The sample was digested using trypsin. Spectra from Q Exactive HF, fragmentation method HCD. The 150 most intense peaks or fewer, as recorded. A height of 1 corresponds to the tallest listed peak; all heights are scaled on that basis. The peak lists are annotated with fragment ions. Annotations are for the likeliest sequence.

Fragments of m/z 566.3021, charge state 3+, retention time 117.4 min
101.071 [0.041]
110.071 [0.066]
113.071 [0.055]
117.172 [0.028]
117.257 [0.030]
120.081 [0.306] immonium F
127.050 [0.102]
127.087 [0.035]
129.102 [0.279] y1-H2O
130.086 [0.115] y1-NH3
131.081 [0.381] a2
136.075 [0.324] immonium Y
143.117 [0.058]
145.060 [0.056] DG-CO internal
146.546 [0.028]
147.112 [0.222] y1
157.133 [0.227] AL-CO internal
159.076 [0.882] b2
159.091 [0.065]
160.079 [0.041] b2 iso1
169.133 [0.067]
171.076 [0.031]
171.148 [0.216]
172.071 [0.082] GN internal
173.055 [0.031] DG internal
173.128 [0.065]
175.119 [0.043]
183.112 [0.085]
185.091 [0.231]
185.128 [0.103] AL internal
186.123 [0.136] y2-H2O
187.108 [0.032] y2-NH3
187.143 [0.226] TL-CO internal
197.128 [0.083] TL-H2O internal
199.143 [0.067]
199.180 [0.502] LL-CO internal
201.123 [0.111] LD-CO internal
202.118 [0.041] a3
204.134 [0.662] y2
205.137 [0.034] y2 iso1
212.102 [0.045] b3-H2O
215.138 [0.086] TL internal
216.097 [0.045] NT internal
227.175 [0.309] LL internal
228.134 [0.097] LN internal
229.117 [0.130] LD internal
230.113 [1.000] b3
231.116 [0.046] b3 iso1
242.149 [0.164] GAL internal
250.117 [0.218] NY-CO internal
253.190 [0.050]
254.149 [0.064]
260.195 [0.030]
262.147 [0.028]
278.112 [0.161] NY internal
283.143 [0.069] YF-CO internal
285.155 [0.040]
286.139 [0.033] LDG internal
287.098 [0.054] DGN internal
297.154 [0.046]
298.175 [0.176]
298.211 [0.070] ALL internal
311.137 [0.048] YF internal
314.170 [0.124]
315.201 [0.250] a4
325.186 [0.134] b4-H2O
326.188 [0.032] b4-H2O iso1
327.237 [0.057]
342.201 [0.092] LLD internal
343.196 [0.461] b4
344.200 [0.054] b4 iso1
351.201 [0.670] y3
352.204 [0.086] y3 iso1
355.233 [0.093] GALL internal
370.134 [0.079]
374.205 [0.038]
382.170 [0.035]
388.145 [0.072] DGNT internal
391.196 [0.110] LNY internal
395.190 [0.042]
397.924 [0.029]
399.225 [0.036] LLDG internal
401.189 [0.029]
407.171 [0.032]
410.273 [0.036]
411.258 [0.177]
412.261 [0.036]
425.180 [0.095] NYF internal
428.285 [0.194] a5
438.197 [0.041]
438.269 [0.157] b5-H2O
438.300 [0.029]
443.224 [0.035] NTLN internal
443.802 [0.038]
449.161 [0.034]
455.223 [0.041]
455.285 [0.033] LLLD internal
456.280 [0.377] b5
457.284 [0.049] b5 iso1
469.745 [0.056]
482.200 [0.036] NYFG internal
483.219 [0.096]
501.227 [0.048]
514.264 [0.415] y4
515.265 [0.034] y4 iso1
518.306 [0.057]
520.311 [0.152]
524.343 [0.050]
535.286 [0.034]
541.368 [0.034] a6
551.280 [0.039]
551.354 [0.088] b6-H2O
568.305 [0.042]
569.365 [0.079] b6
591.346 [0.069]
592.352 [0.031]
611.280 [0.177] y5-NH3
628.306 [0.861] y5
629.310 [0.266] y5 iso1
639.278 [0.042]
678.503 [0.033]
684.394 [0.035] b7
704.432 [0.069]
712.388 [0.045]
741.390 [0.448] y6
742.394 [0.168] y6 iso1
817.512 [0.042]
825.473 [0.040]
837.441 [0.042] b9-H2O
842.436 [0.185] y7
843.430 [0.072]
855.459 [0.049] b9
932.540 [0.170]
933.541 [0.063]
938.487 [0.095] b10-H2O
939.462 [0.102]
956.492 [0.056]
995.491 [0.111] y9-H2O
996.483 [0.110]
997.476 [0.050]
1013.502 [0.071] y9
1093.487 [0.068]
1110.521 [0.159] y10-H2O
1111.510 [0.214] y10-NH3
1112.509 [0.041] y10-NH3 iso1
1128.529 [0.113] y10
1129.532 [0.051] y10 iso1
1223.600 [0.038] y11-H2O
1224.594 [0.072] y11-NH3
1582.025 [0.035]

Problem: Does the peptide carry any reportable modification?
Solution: No, there is none to report.

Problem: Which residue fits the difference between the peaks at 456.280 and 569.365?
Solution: The peaks are 113.085 apart, matching leucine or isoleucine (L/I) with residue mass 113.084.

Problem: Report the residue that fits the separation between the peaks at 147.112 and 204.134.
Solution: The residue matching the gap of 57.022 is glycine (G), residue mass 57.021.

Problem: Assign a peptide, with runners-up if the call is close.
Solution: TGALLLDGNTLNYFGK
Match confidence: 99%

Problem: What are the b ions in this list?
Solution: b2, b3, b4, b5, b6, b7 and b9.

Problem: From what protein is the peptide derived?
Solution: Chlorophyll a-b binding protein CP26, chloroplastic (LHCB5, Q9XF89, Arabidopsis thaliana), residues 150 to 165; number of other genes with the same peptide: 2.

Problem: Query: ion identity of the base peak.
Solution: For m/z 230.113, the assignment is b3: the first 3 residues (TGA), charge 1+.

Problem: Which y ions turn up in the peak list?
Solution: y1, y2, y3, y4, y5, y6, y7, y9 and y10.